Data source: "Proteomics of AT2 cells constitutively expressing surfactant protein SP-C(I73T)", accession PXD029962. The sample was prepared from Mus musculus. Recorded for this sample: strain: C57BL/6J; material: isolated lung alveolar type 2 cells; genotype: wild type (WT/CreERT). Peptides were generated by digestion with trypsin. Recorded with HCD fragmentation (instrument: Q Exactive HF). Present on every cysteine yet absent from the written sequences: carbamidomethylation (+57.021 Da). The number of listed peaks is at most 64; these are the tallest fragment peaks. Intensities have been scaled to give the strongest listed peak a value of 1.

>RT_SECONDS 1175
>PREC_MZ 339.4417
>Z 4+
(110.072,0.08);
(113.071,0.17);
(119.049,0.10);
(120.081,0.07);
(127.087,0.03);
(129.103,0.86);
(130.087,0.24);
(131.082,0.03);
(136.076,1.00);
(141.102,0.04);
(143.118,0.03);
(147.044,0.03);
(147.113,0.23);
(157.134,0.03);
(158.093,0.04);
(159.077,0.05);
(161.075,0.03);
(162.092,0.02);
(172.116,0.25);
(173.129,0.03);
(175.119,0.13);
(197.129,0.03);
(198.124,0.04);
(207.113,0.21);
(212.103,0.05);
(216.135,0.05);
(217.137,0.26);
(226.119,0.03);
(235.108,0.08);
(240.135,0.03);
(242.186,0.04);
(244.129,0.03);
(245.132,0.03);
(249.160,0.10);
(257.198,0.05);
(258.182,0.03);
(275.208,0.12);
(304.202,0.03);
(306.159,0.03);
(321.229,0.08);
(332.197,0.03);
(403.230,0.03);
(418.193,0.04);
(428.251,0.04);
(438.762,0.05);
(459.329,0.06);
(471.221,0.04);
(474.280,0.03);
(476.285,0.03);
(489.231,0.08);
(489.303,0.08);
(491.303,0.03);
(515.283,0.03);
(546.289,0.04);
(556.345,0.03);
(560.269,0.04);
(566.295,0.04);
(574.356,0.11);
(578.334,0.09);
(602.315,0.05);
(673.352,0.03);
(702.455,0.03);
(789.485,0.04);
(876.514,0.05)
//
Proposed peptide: MIYASSKDAIKK (99%)
Elemental formula: C60H103N15O18S
Calculated mass: 1353.7326 Da
Mass error: +3.7 ppm
Peaks accounted for: Imm-Y at 136.076, y1-18 at 129.103, a2 at 217.137, y1-17 at 130.087, y1 at 147.113, y2 at 275.208, y5 at 574.356, y4 at 459.329, y8(2+) at 438.762, y2-18 at 257.198, y8 at 876.514, y7 at 789.485, int(KDAI) at 428.251, int(SSKD) at 418.193, y5-18 at 556.345, y2-17 at 258.182, y6 at 702.455, y9(2+) at 474.280, b2 at 245.132